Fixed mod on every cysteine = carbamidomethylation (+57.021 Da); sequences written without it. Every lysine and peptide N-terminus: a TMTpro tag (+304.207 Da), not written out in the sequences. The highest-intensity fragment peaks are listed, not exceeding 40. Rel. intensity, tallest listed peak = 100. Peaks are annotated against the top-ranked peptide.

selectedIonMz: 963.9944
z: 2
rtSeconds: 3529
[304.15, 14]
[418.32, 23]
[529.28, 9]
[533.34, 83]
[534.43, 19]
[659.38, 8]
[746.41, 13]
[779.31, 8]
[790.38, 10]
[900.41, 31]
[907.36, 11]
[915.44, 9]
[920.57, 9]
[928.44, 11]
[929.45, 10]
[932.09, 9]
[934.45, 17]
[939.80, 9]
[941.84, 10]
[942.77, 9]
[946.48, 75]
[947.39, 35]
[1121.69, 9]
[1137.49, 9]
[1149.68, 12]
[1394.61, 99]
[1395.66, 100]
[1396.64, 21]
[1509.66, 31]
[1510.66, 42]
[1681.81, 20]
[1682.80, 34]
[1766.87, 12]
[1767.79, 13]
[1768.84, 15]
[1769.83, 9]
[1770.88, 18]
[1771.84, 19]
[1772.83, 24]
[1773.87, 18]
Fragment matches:
y8: 907.36
y10: 1137.49
y13: 1394.61
y14: 1509.66
b1: 418.32
b2: 533.34
b5: 790.38
b13: 1681.81
y14-18^2+: 746.41
b2 13C: 534.43
y13 13C: 1395.66
Ranked matches: {"IN[Deamidated]GTVTENMSLTDAR": "medium, 65%"}

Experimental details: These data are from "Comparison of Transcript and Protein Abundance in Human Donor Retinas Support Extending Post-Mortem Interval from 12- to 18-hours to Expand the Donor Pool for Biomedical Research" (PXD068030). The sample was prepared from Homo sapiens. Proteins were subjected to digestion with trypsin. The measurements used Orbitrap Eclipse as the mass spectrometer and CID for fragmentation. Fragment m/z values are accurate only to about 0.5.